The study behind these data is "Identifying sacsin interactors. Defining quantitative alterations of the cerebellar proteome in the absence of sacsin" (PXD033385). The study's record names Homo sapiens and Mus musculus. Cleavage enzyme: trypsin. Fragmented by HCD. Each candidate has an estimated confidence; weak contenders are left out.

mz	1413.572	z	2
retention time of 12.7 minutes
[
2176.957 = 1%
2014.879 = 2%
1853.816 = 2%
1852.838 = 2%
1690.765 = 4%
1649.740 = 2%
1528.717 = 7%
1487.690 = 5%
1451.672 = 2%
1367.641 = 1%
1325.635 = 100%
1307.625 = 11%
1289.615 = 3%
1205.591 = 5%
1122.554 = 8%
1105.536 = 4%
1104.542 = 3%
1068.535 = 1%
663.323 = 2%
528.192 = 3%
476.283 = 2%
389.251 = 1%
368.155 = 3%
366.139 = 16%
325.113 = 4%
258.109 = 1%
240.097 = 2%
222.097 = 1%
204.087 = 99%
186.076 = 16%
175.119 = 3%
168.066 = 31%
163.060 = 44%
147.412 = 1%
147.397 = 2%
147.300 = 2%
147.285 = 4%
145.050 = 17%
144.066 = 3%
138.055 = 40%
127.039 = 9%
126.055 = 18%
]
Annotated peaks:
y1: 175.119
y3: 389.251
y4: 476.283
b2: 258.109
b2-H2O: 240.097
b3-H2O: 368.155
ox HexNAc fragment: 138.055
ox HexNAc fragment: 144.066
ox HexNAc-2H2O: 168.066
ox HexNAc-H2O: 186.076
ox HexNAc: 204.087
ox HexHexNAc: 366.139
ox Hex2HexNAc: 528.192
Y1++: 663.323
Y0: 1122.554
Y1: 1325.635
Y2: 1528.717
Y3: 1690.765
Y4: 1852.838
Y5: 2014.879
Potential peptides:
  EQQFN[Glycan:HexNAc2Hex8]STIR picked at isotope +1 (0.90)
Mods: an N-glycan of composition HexNAc2Hex8 on N5; Calculated monoisotopic mass: 2824.1279 Da; Bonds covered: 4 of 8; Precursor neutral mass: 2825.129 Da (M+1 peak); Residues whose order the peaks leave open: E1-Q2, Q3-N5, T7-I8